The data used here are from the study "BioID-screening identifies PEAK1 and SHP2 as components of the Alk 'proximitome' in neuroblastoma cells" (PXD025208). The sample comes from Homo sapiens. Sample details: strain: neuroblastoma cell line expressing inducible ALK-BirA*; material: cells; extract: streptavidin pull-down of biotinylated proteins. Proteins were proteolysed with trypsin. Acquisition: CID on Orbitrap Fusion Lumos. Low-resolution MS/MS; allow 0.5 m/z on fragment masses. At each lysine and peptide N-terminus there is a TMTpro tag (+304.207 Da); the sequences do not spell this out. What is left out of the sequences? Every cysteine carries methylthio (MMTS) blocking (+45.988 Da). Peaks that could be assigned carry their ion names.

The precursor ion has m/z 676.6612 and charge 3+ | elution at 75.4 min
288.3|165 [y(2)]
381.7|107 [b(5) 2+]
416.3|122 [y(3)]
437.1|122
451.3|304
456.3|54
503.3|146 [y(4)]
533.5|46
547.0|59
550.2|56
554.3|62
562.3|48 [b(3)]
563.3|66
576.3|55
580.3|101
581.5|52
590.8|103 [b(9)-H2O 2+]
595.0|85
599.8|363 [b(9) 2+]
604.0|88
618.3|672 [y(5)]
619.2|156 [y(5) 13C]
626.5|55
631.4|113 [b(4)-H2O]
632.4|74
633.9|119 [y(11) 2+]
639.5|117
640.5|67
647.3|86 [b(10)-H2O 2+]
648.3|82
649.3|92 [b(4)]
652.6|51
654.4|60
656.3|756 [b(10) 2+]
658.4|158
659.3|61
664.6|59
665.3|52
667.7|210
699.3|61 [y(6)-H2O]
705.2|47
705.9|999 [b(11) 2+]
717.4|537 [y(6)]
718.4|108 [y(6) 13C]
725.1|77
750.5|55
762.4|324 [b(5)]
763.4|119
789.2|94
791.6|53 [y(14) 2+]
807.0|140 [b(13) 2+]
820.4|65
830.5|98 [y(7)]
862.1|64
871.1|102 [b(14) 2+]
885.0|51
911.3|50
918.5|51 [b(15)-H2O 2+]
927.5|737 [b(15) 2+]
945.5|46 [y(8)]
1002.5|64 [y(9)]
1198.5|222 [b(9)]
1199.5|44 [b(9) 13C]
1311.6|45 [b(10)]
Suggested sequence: AADSICDGDLVDSQIR
Est. probability: 99%
PTMs: only the fixed ones; Formula: C76[13C]7H139N21[15N]2O31S2; Error: -0.3 ppm; Intensity explained: 70%; Protein match: Replication factor C subunit 1 (RFC1, P35251); Measured neutral mass: 2026.962 Da; Order taken from the database: A1-A2, C6-D7